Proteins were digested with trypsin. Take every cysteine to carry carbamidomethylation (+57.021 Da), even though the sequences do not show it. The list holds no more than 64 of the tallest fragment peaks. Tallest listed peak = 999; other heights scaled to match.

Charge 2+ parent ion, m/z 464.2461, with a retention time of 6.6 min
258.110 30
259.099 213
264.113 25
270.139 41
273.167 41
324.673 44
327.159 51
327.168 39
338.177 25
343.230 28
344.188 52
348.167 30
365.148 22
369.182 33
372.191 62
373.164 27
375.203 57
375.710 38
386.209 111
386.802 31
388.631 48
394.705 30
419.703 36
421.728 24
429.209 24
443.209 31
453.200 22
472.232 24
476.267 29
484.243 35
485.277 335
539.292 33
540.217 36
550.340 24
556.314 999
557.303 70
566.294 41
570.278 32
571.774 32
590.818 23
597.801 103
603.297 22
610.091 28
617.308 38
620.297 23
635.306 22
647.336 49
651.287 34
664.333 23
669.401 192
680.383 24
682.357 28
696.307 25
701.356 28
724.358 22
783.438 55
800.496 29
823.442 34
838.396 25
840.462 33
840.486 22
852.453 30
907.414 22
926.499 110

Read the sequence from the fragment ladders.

With m/z 464.2461 and charge 2+, the precursor has a neutral mass of 926.478 Da.

Series: y; read from: C-terminus; start: water plus a proton (19.018):
y ion 386.209: +367.191 = an unassigned stretch
y ion 485.277: +99.068 = V
y ion 556.314: +71.037 = A
y ion 669.401: +113.087 = L/I
y ion 783.438: +114.037 = N
y ion 840.462: +57.024 = G
Subtracting the last y ion from MH+: 87.02 = S

b series | from N-terminus | start H+ (1.007):
b ion 259.099: +258.092 = perhaps E + E
b ion 372.191: +113.092 = L/I

Together the steps give SGNLAV<367.191>, with each open stretch written as its mass. Leu and Ile weigh the same, so both are written L.

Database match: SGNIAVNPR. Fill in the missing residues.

- NPR: calculated 367.197, observed 367.191
The whole peptide comes to 926.493 Da, against 926.478 measured.

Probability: 99%
Marked peaks: 556.314 [y5] | 485.277 [y4] | 259.099 [b3] | 669.401 [y6] | 386.209 [y3] | 372.191 [b4] | 783.438 [y7] | 344.188 [a4] | 823.442 [y8-NH3] | 369.182 [y3-NH3] | 539.292 [y5-NH3] | 840.462 [y8]